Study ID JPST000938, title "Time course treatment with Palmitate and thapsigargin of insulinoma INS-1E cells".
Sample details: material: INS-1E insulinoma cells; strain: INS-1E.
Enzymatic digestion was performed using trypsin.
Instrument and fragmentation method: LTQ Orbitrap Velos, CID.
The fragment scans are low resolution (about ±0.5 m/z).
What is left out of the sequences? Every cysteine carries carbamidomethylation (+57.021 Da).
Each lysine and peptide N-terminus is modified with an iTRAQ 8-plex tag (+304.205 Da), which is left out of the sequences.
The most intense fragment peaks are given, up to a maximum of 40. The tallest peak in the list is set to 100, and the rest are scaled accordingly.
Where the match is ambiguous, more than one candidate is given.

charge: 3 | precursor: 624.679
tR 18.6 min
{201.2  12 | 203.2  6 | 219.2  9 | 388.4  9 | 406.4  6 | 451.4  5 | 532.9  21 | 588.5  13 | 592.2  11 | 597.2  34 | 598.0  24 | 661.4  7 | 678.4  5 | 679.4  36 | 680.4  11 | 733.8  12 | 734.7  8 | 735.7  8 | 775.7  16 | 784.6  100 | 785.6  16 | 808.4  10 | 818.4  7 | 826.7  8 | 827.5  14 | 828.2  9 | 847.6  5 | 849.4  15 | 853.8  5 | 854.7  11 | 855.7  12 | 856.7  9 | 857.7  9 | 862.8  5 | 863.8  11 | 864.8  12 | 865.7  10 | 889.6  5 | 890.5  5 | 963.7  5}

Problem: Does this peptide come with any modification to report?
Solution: None.

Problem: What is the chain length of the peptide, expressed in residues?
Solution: Length: 12 residues.

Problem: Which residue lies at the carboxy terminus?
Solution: Arginine, i.e. R.

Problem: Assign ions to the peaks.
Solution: 963.7 y6, 532.9 y7²⁺ +T, 597.2 y8²⁺ +E, 733.8 y11²⁺ +TGD, 406.4 b1 +T, 679.4 b4 +TGD, 808.4 b5 +E, 784.6 b10²⁺, 849.4 b11²⁺ +E, 818.4 y4-NH3, 889.6 y5-NH3, 588.5 y8-H2O²⁺, 661.4 b4-H2O, 680.4 b4 iso1

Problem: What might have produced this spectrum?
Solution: TTGDETGAKVER [confident]